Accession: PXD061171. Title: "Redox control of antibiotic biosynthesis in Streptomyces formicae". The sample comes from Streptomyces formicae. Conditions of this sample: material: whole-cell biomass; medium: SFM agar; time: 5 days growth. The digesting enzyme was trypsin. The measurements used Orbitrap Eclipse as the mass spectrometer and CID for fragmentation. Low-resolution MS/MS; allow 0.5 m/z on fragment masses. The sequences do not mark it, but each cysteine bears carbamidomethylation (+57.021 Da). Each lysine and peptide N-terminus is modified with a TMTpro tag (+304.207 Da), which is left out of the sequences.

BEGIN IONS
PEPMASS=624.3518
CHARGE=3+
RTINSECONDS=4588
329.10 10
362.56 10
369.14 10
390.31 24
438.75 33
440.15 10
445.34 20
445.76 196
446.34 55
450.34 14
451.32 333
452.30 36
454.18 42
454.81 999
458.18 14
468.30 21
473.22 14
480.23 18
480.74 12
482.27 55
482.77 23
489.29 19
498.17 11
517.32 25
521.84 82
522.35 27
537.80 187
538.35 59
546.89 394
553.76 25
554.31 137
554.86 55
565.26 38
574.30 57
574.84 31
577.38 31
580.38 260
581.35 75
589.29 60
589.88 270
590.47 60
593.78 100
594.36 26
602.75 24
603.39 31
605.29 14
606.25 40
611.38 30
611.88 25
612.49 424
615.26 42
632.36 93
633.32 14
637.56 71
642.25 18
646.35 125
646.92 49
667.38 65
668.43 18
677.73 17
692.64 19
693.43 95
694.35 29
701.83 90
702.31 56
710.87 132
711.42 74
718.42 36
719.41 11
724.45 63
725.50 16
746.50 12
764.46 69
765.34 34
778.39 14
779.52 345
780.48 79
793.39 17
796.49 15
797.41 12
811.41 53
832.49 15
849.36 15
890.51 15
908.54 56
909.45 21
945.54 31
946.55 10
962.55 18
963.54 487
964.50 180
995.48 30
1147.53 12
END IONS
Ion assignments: 454.81 -> y6 2+; 963.54 -> b6; 546.89 -> y8 2+; 779.52 -> b4; 451.32 -> y1; 580.38 -> y2; 445.76 -> y6-H2O 2+; 537.80 -> y8-H2O 2+; 964.50 -> b6 isotope; 710.87 -> b11 2+; 646.35 -> b10 2+; 593.78 -> b9-H2O 2+; 632.36 -> b3; 701.83 -> b11-H2O 2+; 521.84 -> b7-H2O 2+; 780.48 -> b4 isotope; 581.35 -> y2 isotope; 667.38 -> y3; 724.45 -> y4; 574.30 -> b8 2+; 908.54 -> y6; 482.27 -> b6 2+; 811.41 -> y5; 452.30 -> y1 isotope; 945.54 -> b6-H2O; 995.48 -> y7; 517.32 -> b2; 390.31 -> a1; 909.45 -> y6 isotope; 668.43 -> y3 isotope; 725.50 -> y4 isotope; 633.32 -> b3 isotope; 946.55 -> b6-H2O isotope
Assignment: LVDFPSPSGSEK
Confidence in the match: high, 99%
Modifications: only the fixed ones
Elemental formula: C72[13C]14H137N15[15N]4O26
Monoisotopic mass: 1870.0333 Da
Matched intensity: 65%
Bond coverage: 10 of 11
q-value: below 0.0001
Organism: Streptomyces formicae
Precursor neutral mass: 1870.034 Da
Order not shown by the fragments: L1-V2